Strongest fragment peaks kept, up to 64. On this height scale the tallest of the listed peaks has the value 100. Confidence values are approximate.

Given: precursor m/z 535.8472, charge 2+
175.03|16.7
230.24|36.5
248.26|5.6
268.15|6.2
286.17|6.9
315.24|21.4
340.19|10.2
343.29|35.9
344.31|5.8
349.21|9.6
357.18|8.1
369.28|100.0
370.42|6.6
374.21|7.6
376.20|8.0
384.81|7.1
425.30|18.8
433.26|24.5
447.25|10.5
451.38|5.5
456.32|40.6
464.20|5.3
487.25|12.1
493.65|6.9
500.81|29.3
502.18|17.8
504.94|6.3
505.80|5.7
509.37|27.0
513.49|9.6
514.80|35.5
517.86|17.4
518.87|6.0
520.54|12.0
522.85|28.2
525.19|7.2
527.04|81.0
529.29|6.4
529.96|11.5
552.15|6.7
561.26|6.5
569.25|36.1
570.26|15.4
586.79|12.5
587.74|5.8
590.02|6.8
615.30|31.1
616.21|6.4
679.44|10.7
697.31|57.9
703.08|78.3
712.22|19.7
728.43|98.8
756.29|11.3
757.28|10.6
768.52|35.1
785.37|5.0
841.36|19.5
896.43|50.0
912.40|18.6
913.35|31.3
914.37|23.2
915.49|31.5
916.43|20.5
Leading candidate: (+229.16)-ILLQAQR
How sure: 0.65
Not ruled out: (+229.16)-ILIQAQR [0.25]; (+229.16)-LLIQAQR [0.05]
Precursor neutral mass: 1069.680 Da
Fragment assignments under the best match: {"175.03": "y1", "374.21": "y3", "502.18": "y4", "615.30": "y5", "728.43": "y6", "343.29": "b1", "456.32": "b2", "569.25": "b3", "697.31": "b4", "768.52": "b5", "896.43": "b6", "286.17": "y2-NH3", "357.18": "y3-NH3", "679.44": "b4-H2O", "315.24": "a1", "527.04": "precursor-H2O^2+", "570.26": "b3 iso1", "616.21": "y5 iso1"}

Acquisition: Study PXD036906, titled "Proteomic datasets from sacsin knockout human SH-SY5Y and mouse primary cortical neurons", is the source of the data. The sample derives from Mus musculus. Peptides were produced with trypsin as the protease. Fragmentation by CID. Fragments were measured at unit resolution, so match them within 0.5 m/z.